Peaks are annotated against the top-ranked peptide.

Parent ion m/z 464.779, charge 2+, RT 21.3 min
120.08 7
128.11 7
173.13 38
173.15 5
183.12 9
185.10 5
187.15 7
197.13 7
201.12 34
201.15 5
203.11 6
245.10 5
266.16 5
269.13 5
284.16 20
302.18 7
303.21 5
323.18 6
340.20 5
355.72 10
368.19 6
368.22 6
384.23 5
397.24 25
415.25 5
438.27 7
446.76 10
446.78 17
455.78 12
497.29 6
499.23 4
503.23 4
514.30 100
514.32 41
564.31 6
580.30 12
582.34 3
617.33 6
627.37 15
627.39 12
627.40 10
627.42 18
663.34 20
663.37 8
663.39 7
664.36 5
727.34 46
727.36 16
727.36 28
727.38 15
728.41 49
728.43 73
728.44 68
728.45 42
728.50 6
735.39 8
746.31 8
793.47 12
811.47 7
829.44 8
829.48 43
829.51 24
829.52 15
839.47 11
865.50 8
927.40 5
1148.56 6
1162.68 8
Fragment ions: y3 = 303.21; y5 = 514.30; y6 = 627.39; y7 = 728.43; y8 = 829.48; b2 = 201.12; b3 = 302.18; b4 = 415.25; y5-NH3 = 497.29; y7-H2O 2+ = 355.72; y8-H2O = 811.47; b3-H2O = 284.16; b4-H2O = 397.24; a2 = 173.13; p-H2O 2+ = 455.78; int. PNG = 269.13
Possible sequences:
  VTTLPNGVK 99%
Modified residues: none; Chemical formula: C41H73N11O13; Monoisotopic mass: 927.5389 Da; Cleavages seen: 5 of 8; Order not fixed by the main ion series: P5-N6, G7-K9

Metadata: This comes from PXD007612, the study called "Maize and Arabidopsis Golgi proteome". The study covers Arabidopsis thaliana and Zea mays. The study compares the proteomes of ER and Golgi membranes isolated by flotation centrifugation from etiolated maize coleoptiles and young Arabidopsis leaves, focusing on cell wall synthesis enzymes. Maize Golgi membranes were further separated by free-flow electrophoresis into fractions to examine how the proteins are distributed across them. Peptides were generated by digestion with trypsin. Spectra were acquired on TripleTOF 5600.